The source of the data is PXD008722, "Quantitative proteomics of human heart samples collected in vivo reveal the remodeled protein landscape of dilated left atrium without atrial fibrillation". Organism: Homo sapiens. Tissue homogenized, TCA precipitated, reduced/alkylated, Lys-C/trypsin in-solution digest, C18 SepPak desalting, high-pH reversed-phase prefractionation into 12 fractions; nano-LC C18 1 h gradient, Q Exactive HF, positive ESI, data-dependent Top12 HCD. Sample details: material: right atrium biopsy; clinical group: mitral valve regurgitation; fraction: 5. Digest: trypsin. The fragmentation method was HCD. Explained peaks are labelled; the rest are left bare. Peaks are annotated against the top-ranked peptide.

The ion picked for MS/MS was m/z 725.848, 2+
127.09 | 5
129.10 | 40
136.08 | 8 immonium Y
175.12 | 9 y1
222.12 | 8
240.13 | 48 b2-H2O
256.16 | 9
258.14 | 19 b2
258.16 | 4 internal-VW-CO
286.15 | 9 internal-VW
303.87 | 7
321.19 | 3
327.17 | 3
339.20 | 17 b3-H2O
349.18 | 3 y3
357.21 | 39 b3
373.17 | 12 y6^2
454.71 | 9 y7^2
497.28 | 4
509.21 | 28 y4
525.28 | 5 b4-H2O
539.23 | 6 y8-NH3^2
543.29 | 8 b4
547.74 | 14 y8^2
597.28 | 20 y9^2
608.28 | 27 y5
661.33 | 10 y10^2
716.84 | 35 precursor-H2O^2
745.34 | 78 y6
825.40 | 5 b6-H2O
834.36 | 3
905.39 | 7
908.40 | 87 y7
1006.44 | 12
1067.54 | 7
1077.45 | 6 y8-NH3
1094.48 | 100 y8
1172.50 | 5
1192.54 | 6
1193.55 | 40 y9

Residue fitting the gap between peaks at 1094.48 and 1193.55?
Spacing 99.07 -> valine (V), residue mass 99.07.

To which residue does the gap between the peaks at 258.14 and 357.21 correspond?
The difference is 99.07, which corresponds to valine (V), residue mass 99.07.

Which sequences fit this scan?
{"EKVWYHVC[Carbamidomethyl]SSR": "confident"}

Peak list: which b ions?
b2, b3 and b4.